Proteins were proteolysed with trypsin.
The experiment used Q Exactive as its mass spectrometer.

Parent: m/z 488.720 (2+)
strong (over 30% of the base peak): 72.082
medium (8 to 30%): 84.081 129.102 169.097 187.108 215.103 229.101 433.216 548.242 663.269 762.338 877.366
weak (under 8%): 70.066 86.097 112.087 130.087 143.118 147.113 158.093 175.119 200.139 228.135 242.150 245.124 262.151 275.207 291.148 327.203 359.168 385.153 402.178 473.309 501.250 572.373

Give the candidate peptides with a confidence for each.
VDVDDGNSR [almost certain]

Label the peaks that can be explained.
72.08,immonium V
112.09,immonium R-NH3
158.09,y1-NH3+
175.12,y1+
187.11,a2+
215.10,b2+
245.12,y2-NH3+
262.15,y2+
359.17,y3-NH3+
433.22,y4+
548.24,y5+
663.27,y6+
762.34,y7+
877.37,y8+